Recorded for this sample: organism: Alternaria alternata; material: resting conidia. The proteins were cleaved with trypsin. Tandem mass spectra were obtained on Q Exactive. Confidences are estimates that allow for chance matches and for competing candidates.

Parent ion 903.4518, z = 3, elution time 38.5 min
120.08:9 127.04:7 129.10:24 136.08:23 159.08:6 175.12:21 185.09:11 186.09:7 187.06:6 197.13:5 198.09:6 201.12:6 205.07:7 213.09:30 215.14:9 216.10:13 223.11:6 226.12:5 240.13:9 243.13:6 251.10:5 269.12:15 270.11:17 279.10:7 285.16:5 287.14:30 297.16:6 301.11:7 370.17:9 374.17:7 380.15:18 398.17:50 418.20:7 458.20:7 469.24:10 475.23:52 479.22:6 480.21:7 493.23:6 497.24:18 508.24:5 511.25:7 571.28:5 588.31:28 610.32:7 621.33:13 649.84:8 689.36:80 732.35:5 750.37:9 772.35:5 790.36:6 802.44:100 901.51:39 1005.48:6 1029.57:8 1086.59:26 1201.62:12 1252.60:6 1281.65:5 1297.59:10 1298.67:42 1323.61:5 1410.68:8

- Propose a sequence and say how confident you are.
  ASQSSSLEKSYELPDGQVITIGNER (confident, 99%)

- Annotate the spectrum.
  {"Y immonium": 136.08, "b2": 159.08, "y1": 175.12, "int. PD-CO": 185.09, "int. GQ": 186.09, "int. IT-H2O": 197.13, "int. SQ-H2O": 198.09, "int. SL": 201.12, "int. PD": 213.09, "int. IT": 215.14, "int. SQ": 216.10, "int. SY-CO": 223.11, "int. LE": 243.13, "int. SY": 251.10, "b3-H2O": 269.12, "b3-NH3": 270.11, "int. GQV": 285.16, "b3": 287.14, "int. DGQ": 301.11, "b4": 374.17, "int. PDGQ": 398.17, "y3": 418.20, "y4-NH3": 458.20, "y4": 475.23, "int. SYEL": 493.23, "int. PDGQV": 497.24, "int. EKSY": 508.24, "y5-NH3": 571.28, "y5": 588.31, "int. PDGQVI": 610.32, "y12^2": 649.84, "y6": 689.36, "b8-H2O": 772.35, "b8": 790.36, "y7": 802.44, "y8": 901.51, "b10": 1005.48, "y9": 1029.57, "y10": 1086.59, "y11": 1201.62, "y12-NH3": 1281.65, "b12": 1297.59, "y12": 1298.67, "b13": 1410.68}

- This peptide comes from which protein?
  Actin, gamma (AA0117_g4578, A0A177DIB4, Alternaria alternata), residues 230 to 254 (other genes whose proteins hold it: 8).

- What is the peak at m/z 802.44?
  You are looking at y7 at m/z 802.44, which corresponds to the last 7 residues (ITIGNER), charge 1+.

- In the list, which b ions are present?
  b2, b3, b4, b8, b10, b12 and b13.